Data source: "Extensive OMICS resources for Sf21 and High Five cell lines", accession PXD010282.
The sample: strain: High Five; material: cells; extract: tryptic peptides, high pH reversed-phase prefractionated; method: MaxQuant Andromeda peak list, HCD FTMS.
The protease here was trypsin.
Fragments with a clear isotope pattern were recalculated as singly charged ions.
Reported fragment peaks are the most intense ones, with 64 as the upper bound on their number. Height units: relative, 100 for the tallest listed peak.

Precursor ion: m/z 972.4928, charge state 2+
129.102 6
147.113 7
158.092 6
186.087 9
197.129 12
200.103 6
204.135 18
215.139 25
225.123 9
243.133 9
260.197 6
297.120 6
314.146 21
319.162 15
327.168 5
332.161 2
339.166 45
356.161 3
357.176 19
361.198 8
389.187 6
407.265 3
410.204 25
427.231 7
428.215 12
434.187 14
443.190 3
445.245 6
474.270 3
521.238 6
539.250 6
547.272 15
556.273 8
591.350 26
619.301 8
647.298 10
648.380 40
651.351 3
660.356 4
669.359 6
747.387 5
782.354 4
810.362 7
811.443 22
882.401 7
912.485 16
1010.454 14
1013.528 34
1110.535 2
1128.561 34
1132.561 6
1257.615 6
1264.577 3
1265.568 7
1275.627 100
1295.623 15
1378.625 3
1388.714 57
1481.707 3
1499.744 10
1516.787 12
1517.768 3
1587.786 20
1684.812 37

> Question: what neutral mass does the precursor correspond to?
Neutral mass: 1942.971 Da; formula: (m/z − 1.00728) × 2.

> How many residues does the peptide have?
The peptide has 17 residues.

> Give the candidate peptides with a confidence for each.
EINAQIFDTTYGPSFIK
P(correct): 99%
Other possibilities: none close

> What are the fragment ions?
147.113 -> y1+; 260.197 -> y2+; 407.265 -> y3+; 591.350 -> y5+; 648.380 -> y6+; 811.443 -> y7+; 912.485 -> y8+; 1013.528 -> y9+; 1128.561 -> y10+; 1275.627 -> y11+; 1388.714 -> y12+; 1516.787 -> y13+; 1587.786 -> y14+; 243.133 -> b2+; 357.176 -> b3+; 428.215 -> b4+; 556.273 -> b5+; 669.359 -> b6+; 129.102 -> y1-H2O+; 1110.535 -> y10-H2O+; 1257.615 -> y11-H2O+; 1499.744 -> y13-NH3+; 225.123 -> b2-H2O+; 339.166 -> b3-H2O+; 410.204 -> b4-H2O+; 539.250 -> b5-NH3+; 651.351 -> b6-H2O+; 215.139 -> a2+; 158.092 -> int. NA-CO; 186.087 -> int. NA; 200.103 -> int. AQ; 314.146 -> int. NAQ; 332.161 -> int. PSF; 427.231 -> int. INAQ; 445.245 -> int. PSFI

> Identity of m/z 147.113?
For m/z 147.113, the assignment is y1+: the last residue (K), charge 1+.

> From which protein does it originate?
Phospholipase A-2-activating protein (LOC113502317, A0A7E5WG13, Trichoplusia ni), residues 598 to 614.

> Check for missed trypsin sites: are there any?
None present.

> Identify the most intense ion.
m/z 1275.627 is identified as y11+, representing the last 11 residues (FDTTYGPSFIK), charge 1+.